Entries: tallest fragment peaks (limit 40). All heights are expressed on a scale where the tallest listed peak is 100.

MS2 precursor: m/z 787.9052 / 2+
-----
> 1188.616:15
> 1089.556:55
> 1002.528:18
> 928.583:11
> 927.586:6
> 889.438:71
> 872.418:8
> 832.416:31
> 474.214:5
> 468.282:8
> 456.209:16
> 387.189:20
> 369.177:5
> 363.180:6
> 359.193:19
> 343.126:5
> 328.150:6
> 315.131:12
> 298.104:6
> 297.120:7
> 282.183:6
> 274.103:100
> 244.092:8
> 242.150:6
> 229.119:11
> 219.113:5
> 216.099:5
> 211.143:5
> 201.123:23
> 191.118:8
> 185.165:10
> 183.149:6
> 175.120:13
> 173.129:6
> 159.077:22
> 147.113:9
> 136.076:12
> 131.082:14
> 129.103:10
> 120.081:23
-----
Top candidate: SADLVSIGPMLQGMR [secure, 99%]
PTMs: none; Theoretical neutral mass: 1573.7956 Da; Explained intensity: 71%; Backbone bonds with an ion: 9 of 14; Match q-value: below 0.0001; Protein's organism: Proteus mirabilis; Measured neutral mass: 1573.796 Da
Annotation:
-----
> 1188.616:15 <y11>
> 1089.556:55 <y10>
> 1002.528:18 <y9>
> 928.583:11 <n/a>
> 927.586:6 <n/a>
> 889.438:71 <y8>
> 872.418:8 <y8-NH3>
> 832.416:31 <y7>
> 474.214:5 <y4-NH3>
> 468.282:8 <n/a>
> 456.209:16 <n/a>
> 387.189:20 <b4>
> 369.177:5 <b4-H2O>
> 363.180:6 <y3>
> 359.193:19 <a4>
> 343.126:5 <n/a>
> 328.150:6 <n/a>
> 315.131:12 <n/a>
> 298.104:6 <n/a>
> 297.120:7 <n/a>
> 282.183:6 <n/a>
> 274.103:100 <b3>
> 244.092:8 <n/a>
> 242.150:6 <int. LQ>
> 229.119:11 <int. DL>
> 219.113:5 <n/a>
> 216.099:5 <n/a>
> 211.143:5 <n/a>
> 201.123:23 <int. SI>
> 191.118:8 <n/a>
> 185.165:10 <n/a>
> 183.149:6 <n/a>
> 175.120:13 <y1>
> 173.129:6 <int. SI-CO>
> 159.077:22 <b2>
> 147.113:9 <n/a>
> 136.076:12 <n/a>
> 131.082:14 <a2>
> 129.103:10 <n/a>
> 120.081:23 <n/a>
-----

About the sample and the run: Species in the dataset: Candida albicans and Proteus mirabilis HI4320. Sample conditions: strain: HI4320; medium: KBM cell culture medium; treatment: none (unconditioned medium); time: 5 h. Proteolytic enzyme: trypsin. For these measurements the instrument was Q Exactive HF.